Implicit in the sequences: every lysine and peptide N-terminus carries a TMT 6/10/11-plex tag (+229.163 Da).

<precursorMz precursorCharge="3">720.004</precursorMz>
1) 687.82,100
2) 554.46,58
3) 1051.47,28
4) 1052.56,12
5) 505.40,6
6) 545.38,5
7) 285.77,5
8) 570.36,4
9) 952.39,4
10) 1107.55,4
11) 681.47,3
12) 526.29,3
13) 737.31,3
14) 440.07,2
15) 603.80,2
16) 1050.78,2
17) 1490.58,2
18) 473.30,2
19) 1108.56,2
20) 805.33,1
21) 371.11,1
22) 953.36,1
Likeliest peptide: TDDEDFVPSDAS[Phospho]PPK
Confidence: good
Other candidates: none
Elemental formula: C85[13C]8H143N18[15N]2O36P | Monoisotopic mass: 2156.9921 Da | Bond coverage: 6 of 14 | Precursor neutral mass: 2156.990 Da
Peak identities:
m/z 285.77: y3^2
m/z 473.30: y2
m/z 505.40: y8-98^2
m/z 526.29: b7^2
m/z 545.38: y8-18^2
m/z 554.46: y8^2
m/z 570.36: y3
m/z 603.80: y9^2
m/z 687.82: p-98^3
m/z 737.31: y4
m/z 805.33: b5
m/z 952.39: b6
m/z 953.36: b6 isotope
m/z 1051.47: b7
m/z 1052.56: b7 isotope
m/z 1107.55: y8
m/z 1108.56: y9-98
m/z 1490.58: b12-98

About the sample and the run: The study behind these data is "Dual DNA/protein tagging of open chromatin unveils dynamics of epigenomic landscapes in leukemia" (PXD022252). Species: Homo sapiens. Sample details: material: nuclear lysate; extract: streptavidin enrichment of biotin-tagged chromatin proteins. Cleaved with trypsin. MS2 spectra: CID, acquired on LTQ Orbitrap. Expect fragment mass errors of up to 0.5 m/z.